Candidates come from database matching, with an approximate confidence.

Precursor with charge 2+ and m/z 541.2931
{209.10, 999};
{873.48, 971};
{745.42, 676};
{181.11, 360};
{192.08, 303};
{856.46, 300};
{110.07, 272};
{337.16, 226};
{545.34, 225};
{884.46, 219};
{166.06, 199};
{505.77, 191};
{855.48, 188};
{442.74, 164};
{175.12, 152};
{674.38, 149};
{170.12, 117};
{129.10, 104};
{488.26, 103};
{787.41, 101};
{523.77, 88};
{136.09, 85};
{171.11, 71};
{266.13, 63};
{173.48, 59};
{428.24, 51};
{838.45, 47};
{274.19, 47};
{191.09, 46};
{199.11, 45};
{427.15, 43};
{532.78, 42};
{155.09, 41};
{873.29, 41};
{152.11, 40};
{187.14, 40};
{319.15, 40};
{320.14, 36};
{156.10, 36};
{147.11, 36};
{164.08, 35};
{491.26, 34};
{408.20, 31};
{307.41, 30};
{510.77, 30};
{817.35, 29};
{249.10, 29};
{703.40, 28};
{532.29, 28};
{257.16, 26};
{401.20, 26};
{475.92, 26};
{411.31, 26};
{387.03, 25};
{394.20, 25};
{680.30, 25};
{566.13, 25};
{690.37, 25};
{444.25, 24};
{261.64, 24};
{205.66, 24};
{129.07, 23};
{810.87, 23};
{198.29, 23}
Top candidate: AHQAEGK(+86.04)VR [fairly confident, 85%]
Modified residues: hydroxyisobutyrylation on K7
Calculated mass: 1080.5676 Da
Bonds covered: 7 of 8
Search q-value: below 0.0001
Organism: Mus musculus
Order taken from the database: G6-K7
Fragment annotation:
110.07	imm H
175.12	y1+
181.11	a2+
191.09	b2-H2O+
209.10	b2+
257.16	y2-NH3+
266.13	HQ internal
274.19	y2+
319.15	b3-H2O+
320.14	b3-NH3+
337.16	b3+
401.20	EGK(+86.04) internal
408.20	b4+
428.24	y7-H2O++
505.77	y8++
532.29	prec-H2O++
532.78	prec-NH3++
545.34	y4+
674.38	y5+
745.42	y6+
855.48	y7-H2O+
856.46	y7-NH3+
873.48	y7+

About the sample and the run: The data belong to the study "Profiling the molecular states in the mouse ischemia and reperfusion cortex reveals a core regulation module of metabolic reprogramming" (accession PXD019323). Sample origin: Mus musculus. Brain tissue lysed in 8 M urea, reduced, alkylated, trypsin digested; lactylpeptides enriched with pan anti-lactyllysine antibody beads; nanoLC (EASY-nLC 1000, 15 cm C18) on Q Exactive Plus, DDA top 12. Enzyme: trypsin. Instrument used: Q Exactive Plus. Fragmentation used: HCD.